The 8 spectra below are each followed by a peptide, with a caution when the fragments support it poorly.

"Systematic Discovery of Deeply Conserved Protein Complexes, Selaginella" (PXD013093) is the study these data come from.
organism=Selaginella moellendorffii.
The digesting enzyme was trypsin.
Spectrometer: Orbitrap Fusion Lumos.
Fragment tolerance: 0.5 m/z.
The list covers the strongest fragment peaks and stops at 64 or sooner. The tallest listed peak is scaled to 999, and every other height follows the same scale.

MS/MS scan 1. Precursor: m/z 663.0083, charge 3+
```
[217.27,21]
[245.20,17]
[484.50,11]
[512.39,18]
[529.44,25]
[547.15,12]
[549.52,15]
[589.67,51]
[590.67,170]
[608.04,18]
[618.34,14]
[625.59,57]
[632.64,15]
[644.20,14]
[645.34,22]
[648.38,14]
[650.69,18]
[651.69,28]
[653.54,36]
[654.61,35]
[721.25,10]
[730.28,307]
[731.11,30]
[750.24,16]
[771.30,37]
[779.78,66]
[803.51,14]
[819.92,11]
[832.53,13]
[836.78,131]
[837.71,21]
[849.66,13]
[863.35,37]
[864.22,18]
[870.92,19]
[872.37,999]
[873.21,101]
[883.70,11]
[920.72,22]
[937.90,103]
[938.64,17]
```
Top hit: IMANVPGWVVGESVYHTK (good, 90%)
Elemental formula: C91H139N23O25S | Backbone bonds with an ion: 6 of 17 | Order not shown by the fragments: P6-V10, G11-K18
Peaks accounted for:
920.72: y8
730.28: y13^2+
779.78: y14^2+
836.78: y15^2+
872.37: y16^2+
937.90: y17^2+
625.59: y17^3+
529.44: b5
217.27: a2

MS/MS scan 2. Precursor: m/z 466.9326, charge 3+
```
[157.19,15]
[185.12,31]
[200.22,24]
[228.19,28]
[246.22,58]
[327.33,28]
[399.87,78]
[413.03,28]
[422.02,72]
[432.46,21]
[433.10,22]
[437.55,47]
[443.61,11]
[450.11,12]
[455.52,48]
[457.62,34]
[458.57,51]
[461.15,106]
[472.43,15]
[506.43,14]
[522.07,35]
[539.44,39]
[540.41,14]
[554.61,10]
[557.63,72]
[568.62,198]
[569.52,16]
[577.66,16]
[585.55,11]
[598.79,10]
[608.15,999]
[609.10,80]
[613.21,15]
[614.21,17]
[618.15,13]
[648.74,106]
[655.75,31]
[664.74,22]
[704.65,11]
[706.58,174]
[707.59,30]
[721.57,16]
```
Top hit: ALTAAEEKLPEVK (firm, 99%)
Elemental formula: C62H107N15O21 | Backbone bonds with an ion: 6 of 12 | Order not shown by the fragments: A5-E6, E7-E11, V12-K13
Peaks accounted for:
246.22: y2
422.02: y7^2+
522.07: y9^2+
557.63: y10^2+
608.15: y11^2+
664.74: y12^2+
185.12: b2
228.19: y2-18
568.62: b11-18^2+
461.15: parent-18^3+

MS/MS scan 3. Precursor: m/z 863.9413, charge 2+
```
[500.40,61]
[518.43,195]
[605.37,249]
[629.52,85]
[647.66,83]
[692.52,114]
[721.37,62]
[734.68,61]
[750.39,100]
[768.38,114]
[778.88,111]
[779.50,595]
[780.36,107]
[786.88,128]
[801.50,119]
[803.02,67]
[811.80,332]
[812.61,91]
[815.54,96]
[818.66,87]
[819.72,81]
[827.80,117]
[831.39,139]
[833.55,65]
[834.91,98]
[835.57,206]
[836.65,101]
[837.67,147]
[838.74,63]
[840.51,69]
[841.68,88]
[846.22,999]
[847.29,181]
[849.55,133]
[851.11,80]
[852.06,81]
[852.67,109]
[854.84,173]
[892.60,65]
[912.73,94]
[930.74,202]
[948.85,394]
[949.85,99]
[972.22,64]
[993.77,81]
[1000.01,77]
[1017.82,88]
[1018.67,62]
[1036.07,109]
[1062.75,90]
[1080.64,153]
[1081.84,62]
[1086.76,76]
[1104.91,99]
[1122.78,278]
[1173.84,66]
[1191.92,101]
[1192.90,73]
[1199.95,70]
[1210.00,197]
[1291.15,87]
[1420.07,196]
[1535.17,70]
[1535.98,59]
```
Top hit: LLGSYLSTLSSSPIDSS (firm, 99%)
Elemental formula: C75H123N17O29 | Backbone bonds with an ion: 9 of 16 | Order not shown by the fragments: L1-L6, P13-I14
Peaks accounted for:
518.43: y5
605.37: y6
692.52: y7
779.50: y8
892.60: y9
993.77: y10
1080.64: y11
647.66: b6
734.68: b7
835.57: b8
948.85: b9
1122.78: b11
1210.00: b12
1420.07: b14
1535.17: b15
500.40: y5-18
1062.75: y11-18
629.52: b6-18
930.74: b9-18
1017.82: b10-18
1191.92: b12-18
780.36: y8 M+1
836.65: b8 M+1
949.85: b9 M+1
1018.67: b10-18 M+1
1192.90: b12-18 M+1
1535.98: b15 M+1

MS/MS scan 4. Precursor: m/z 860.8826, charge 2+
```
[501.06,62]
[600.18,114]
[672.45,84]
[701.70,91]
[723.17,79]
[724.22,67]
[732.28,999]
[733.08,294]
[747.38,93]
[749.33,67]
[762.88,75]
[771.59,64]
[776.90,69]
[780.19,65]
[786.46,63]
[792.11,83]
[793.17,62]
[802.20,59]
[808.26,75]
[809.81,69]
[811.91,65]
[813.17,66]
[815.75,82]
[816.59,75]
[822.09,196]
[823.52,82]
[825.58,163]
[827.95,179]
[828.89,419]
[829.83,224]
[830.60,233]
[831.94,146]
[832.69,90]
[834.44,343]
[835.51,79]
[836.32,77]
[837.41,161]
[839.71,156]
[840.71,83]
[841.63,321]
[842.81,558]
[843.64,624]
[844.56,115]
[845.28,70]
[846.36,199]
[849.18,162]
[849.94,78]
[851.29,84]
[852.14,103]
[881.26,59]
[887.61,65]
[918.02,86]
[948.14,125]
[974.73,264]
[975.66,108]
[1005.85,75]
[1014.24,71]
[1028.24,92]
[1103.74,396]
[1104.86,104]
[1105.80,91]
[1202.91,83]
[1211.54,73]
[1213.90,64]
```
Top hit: EEPYVESGGGGGAGQNGR (good, 90%)
Elemental formula: C69H105N23O29 | Backbone bonds with an ion: 6 of 17 | Order not shown by the fragments: P3-Y4, G9-R18
Peaks accounted for:
830.60: y10
887.61: y11
974.73: y12
1103.74: y13
1202.91: y14
732.28: y16^2+
747.38: b6
834.44: b7
852.14: parent-18^2+
835.51: b7 M+1
975.66: y12 M+1
1104.86: y13 M+1

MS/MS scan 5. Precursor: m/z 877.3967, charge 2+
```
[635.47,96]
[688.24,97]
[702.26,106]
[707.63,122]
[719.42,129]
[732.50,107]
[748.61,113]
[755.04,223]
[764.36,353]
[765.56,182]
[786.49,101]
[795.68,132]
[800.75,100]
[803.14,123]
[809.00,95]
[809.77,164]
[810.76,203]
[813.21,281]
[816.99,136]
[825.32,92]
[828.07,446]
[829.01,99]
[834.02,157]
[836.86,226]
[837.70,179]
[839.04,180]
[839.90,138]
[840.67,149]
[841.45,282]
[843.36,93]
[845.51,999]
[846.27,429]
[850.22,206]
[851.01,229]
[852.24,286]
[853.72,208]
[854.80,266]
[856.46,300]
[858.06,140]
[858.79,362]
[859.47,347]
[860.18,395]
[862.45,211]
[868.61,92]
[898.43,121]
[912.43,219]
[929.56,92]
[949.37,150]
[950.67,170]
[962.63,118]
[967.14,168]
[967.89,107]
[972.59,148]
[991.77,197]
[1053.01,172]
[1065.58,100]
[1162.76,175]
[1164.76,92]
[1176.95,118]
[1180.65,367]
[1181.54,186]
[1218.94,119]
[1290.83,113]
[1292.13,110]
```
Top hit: MNAM(+15.99)NNASENASDLKK (good, 85%)
Elemental formula: C68H116N22O28S2 | Backbone bonds with an ion: 2 of 15 | Order not shown by the fragments: M1-N2, A3-S8, E9-K16
Peaks accounted for:
755.04: y14^2+
850.22: b8
868.61: parent-18^2+

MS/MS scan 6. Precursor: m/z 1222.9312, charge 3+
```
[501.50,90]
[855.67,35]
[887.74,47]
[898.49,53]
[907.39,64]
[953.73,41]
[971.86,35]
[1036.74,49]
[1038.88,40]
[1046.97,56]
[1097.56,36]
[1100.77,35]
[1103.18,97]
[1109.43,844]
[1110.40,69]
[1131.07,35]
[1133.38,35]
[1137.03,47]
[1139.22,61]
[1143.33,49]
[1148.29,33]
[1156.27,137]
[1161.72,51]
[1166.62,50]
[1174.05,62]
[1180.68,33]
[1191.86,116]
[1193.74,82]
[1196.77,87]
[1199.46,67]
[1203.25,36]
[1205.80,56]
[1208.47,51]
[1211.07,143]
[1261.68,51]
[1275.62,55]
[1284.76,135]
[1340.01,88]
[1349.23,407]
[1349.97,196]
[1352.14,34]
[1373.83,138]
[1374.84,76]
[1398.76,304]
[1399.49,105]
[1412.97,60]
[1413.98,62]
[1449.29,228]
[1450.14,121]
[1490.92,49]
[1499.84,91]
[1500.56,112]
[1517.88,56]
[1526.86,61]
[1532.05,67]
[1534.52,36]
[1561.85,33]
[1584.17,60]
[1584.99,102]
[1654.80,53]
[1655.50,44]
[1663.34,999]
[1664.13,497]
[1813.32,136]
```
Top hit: ALGTPETTTVEEPAEAEKPALGTPETTTVEDPAEGK (tentative, 60%)
Peaks accounted for:
501.50: y5
1373.83: y13
1532.05: y15
1813.32: y18
907.39: y18^2+
1100.77: b11
1526.86: b15
1584.17: b31^2+
1211.07: y24-18^2+
1340.01: y26-18^2+
1103.18: y32-18^3+
953.73: b10-18
1374.84: y13 M+1

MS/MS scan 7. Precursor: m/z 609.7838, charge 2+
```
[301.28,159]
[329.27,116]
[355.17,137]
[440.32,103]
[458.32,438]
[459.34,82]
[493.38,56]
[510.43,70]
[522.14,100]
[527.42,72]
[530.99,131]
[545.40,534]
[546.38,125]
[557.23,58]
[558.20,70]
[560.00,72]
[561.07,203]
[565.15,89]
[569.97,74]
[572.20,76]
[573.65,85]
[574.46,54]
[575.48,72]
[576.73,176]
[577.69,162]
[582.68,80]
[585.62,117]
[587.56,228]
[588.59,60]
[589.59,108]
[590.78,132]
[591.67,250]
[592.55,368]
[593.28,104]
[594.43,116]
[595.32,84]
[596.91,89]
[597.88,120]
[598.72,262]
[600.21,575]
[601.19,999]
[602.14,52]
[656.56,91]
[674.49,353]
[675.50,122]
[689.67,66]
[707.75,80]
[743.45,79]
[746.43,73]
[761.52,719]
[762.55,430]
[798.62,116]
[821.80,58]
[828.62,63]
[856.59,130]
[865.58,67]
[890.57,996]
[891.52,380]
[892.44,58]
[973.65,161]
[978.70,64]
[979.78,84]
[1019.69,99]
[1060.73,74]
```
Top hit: SAGIESESPDAR (firm, 99%)
Elemental formula: C48H79N15O22 | Backbone bonds with an ion: 5 of 11 | Order not shown by the fragments: S1-A2, G3-I4, E7-D10, A11-R12
Peaks accounted for:
674.49: y6
761.52: y7
890.57: y8
1060.73: y10
530.99: y10^2+
329.27: b4
973.65: b10
493.38: y9-18^2+
301.28: a4
440.32: b5-18 or y4-18
458.32: y4 or b5
545.40: y5 or b6
601.19: parent-18^2+
675.50: y6 M+1
762.55: y7 M+1
891.52: y8 M+1

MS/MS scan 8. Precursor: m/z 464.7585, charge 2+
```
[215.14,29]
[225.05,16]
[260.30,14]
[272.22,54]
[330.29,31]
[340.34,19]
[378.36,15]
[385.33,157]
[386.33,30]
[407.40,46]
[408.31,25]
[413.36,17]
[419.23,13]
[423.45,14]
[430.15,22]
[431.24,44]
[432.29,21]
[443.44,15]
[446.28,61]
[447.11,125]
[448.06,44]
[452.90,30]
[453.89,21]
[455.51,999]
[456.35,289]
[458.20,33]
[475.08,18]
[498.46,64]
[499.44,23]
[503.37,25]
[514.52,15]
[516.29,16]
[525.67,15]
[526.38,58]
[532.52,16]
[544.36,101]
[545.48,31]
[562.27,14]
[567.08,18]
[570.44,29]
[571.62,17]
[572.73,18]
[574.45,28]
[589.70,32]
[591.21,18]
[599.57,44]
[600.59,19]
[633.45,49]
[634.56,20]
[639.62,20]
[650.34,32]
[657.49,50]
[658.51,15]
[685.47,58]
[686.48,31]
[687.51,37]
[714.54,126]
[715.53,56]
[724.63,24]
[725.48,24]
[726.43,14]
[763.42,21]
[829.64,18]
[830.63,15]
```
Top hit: VDDTILPR (firm, 99%)
Elemental formula: C40H69N11O14 | Backbone bonds with an ion: 5 of 7 | Order not shown by the fragments: V1-D2, P7-R8
Peaks accounted for:
272.22: y2
385.33: y3
498.46: y4
599.57: y5
714.54: y6
215.14: b2
330.29: b3
431.24: b4
544.36: b5
657.49: b6
526.38: b5-18
455.51: parent-18^2+
386.33: y3 M+1
499.44: y4 M+1
545.48: b5 M+1
600.59: y5 M+1
658.51: b6 M+1
715.53: y6 M+1